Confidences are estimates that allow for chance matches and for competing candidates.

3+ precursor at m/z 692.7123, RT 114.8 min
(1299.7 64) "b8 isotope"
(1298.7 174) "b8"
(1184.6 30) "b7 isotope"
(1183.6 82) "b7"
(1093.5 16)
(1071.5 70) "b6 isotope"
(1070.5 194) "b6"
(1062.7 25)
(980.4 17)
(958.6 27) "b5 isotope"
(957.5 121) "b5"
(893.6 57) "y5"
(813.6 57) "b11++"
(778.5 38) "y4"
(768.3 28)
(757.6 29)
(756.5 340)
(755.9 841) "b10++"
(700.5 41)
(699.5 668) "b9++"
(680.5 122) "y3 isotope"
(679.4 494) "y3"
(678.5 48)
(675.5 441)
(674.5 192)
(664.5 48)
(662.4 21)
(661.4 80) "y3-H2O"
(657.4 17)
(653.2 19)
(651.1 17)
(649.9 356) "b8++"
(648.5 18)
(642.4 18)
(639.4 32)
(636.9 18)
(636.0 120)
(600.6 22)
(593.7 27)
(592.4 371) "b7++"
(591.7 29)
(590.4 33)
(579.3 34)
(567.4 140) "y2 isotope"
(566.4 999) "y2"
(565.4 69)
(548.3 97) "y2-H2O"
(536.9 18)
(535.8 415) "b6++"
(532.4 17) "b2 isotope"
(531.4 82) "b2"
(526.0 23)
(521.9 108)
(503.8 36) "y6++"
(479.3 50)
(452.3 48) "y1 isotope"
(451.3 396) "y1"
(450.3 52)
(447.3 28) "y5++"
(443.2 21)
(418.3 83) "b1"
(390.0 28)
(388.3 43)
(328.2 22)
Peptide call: [TMTpro]-LIC[Carbamidomethyl]C[Trioxidation]DILDVLDK[TMTpro]
Est. probability: 85%
Other candidates: -
PTMs: a TMTpro tag on the N-terminus, carbamidomethylation on C3, trioxidation on C4 and a TMTpro tag on K12
Error: +0.5 ppm
Share of listed intensity explained: 75%
Bond coverage: 9 of 11
Taxon: Homo sapiens
Observed mass: 2075.115 Da
Residues the ladder does not order: C3-D5

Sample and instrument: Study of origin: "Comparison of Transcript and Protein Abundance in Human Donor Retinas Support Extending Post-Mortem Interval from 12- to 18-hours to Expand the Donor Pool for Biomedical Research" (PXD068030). Sample species: Homo sapiens. Sample details: material: retina (macular punch inferior to fovea); mixed in multiplex: post-mortem interval 12 h and 18 h, 7 donors; fraction: high pH fraction 29% acetonitrile. For digestion, trypsin was used. Spectra were acquired by CID fragmentation; the instrument was Orbitrap Eclipse. Fragment tolerance: 0.5 m/z.